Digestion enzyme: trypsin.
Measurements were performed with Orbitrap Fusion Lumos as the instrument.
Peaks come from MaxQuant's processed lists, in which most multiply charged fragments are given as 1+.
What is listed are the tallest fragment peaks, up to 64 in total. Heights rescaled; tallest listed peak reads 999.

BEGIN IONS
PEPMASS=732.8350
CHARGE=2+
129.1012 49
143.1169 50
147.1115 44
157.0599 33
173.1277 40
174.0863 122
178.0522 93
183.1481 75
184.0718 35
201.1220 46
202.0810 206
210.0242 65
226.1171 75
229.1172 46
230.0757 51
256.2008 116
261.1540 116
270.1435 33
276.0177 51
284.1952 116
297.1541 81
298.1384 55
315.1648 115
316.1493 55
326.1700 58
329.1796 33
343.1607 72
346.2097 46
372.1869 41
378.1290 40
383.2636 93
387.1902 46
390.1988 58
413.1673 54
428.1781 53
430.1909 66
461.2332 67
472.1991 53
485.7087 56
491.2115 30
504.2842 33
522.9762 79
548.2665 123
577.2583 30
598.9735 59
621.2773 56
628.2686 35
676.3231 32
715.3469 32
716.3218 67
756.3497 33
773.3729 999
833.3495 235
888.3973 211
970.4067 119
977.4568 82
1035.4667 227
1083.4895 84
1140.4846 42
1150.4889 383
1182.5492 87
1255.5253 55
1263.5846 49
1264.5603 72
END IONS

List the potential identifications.
NSLDFDPQSDQAK
Assignment confidence: 99%

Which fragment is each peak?
y1	147.1115
y3	346.2097
y4	461.2332
y5	548.2665
y6	676.3231
y7	773.3729
y7^2+	387.1902
y8	888.3973
y9	1035.4667
y10	1150.4889
y11	1263.5846
b2	202.0810
b3	315.1648
b4	430.1909
b5	577.2583
y1-H2O	129.1012
y2-NH3	201.1220
y3-NH3	329.1796
y7-NH3	756.3497
b2-H2O	184.0718
b3-H2O	297.1541
b3-NH3	298.1384
b4-NH3	413.1673
a2	174.0863
internal PQ	226.1171
internal LD	229.1172
internal SLD	316.1493
internal DFD	378.1290
internal DPQS	428.1781
internal LDFD	491.2115

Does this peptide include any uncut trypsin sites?
No, none.